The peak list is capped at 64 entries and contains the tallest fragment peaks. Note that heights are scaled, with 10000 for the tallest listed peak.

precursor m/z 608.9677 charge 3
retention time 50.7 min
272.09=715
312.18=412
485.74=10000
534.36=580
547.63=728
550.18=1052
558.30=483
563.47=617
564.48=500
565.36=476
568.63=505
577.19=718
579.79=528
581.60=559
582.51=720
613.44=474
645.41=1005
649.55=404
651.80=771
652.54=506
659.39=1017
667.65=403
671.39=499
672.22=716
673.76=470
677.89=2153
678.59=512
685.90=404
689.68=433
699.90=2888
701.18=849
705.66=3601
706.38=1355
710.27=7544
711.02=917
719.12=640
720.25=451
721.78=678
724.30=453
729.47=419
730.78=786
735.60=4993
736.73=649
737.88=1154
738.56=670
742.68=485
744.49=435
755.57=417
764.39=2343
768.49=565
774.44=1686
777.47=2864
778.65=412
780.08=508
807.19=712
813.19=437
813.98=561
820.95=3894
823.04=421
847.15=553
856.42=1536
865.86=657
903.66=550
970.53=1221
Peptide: IALEGEIGRDVC[+57.0215]SSYR
Reliability: very high
Competing matches: nothing close
Formula: C76H125N23O27S
Calculated monoisotopic mass: 1823.8836 Da
Share of listed intensity explained: 26%
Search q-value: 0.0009
Observed mass: 1823.881 Da
Residues whose order the peaks leave open: G8-V11, C12-S13, Y15-R16
Peak identities: 735.60 is b14-H2O^2; 820.95 is y14^2; 699.90 is y12^2; 764.39 is y13^2; 856.42 is y15^2; 550.18 is y9^2; 701.18 is b13^2; 672.22 is y5; 671.39 is y11^2; 613.44 is b6; 744.49 is b14^2

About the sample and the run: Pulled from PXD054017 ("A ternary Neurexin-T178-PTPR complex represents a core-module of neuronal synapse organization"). Species listed for the study: Mus musculus and Rattus norvegicus. Conditions of this sample: material: brain membrane fraction; treatment: affinity purification with anti-NRX1A; method: Orbitrap Elite, CID top10. Proteolysis was carried out with trypsin. Fragmentation | CID. Fragment masses are of low resolution, good to about 0.5 m/z.